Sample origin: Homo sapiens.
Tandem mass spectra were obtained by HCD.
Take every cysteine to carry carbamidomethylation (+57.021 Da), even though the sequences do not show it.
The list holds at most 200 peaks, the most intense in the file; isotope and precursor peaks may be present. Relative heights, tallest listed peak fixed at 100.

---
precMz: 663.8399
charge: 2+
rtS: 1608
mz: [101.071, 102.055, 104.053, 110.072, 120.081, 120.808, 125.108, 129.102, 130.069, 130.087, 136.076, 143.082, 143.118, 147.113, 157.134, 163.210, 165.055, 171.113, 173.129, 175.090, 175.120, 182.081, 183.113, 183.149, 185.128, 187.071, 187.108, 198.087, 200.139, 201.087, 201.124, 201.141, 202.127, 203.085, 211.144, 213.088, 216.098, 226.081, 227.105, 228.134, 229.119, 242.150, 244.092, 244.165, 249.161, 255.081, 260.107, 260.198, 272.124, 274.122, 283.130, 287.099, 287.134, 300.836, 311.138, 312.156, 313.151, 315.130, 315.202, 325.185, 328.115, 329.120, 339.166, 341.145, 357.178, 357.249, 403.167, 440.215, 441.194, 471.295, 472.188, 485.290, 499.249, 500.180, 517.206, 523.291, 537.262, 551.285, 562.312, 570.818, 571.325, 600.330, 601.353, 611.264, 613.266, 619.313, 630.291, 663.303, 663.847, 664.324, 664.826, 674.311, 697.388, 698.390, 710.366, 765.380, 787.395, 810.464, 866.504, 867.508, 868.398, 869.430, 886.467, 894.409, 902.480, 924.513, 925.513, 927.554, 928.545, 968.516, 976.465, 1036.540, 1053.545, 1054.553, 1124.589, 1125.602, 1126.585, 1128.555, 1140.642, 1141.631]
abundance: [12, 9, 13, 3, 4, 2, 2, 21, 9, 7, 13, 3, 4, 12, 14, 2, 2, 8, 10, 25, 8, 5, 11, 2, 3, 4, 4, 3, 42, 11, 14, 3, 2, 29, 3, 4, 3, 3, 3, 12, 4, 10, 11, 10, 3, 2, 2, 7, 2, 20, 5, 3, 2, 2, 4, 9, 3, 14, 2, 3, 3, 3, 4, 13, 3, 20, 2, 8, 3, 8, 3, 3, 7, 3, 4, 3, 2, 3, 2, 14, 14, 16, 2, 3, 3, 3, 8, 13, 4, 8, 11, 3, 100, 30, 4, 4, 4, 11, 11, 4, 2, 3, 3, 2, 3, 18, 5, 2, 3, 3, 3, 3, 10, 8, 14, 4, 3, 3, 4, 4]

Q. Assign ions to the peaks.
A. y1 +K (147.113), y2 +L (260.198), y3 +P (357.249), y4 +N (471.295), y5 +E (600.330), y6 +P (697.388), y7 +I (810.464), y8 +N (924.513), y9 +E (1053.545), y10 +A (1124.589), b2 +MA (203.085), b3 +A (274.122), b4 +E (403.167), b5 +N (517.206), b6 +I (630.291), y1-H2O (129.102), y1-NH3 (130.087), y9-NH3 (1036.540), b5-NH3 (500.180), b6-NH3 (613.266), a2 (175.090), int(AA) (143.082), int(IP-CO) (183.149), int(NI-CO) (200.139), int(AE) (201.087), int(IP) (211.144), int(EN-CO) (216.098), int(EN-H2O) (226.081), int(PE) (227.105), int(NI) (228.134), int(EN) (244.092), int(AAE) (272.124), int(AEN) (315.130), int(NIP) (325.185), int(ENI-H2O) (339.166), int(PEN) (341.145), int(ENI) (357.178), int(PENPL) (551.285), imm. E (102.055), imm. M (104.053), int(NI-CO)+i (201.141), y6+i (698.390), y8+i (925.513), y9+i (1054.553), y10+i (1125.602)

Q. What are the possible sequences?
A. {"MAAENIPENPLK": 0.99}